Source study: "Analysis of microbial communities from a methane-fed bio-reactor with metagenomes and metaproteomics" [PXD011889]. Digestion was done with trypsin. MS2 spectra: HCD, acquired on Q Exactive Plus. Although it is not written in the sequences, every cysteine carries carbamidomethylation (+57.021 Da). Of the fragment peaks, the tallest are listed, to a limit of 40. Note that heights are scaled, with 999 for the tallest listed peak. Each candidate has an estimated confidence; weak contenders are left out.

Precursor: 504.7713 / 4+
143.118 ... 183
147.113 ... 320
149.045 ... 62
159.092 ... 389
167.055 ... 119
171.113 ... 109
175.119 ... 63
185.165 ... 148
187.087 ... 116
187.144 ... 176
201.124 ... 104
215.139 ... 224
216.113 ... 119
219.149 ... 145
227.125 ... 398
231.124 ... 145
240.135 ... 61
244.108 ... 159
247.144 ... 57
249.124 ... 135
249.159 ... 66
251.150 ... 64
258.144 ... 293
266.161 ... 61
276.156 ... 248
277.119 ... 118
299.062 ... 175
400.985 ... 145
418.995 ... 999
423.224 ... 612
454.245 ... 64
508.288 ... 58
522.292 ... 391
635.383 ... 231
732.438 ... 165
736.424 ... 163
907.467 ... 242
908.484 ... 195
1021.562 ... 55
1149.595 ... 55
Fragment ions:
143.118  internal-GL-28
147.113  y1
159.092  immonium W
171.113  internal-GL
187.144  internal-TL-28
215.139  internal-TL
216.113  internal-GW-28
219.149  internal-VF-28
244.108  internal-GW
247.144  internal-VF
249.124  internal-FE-28
251.150  internal-HL
258.144  y2-18
266.161  b2
276.156  y2
277.119  internal-FE
423.224  y3
454.245  b8^2
508.288  b4
522.292  y4
736.424  y6
1149.595  b10
Proposed peptide: KHLEVGWGLEMTLVFEK
Assignment confidence: confident
Calculated monoisotopic mass: 2015.0550 Da
Intensity explained: 54%
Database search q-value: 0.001
Measured neutral mass: 2015.056 Da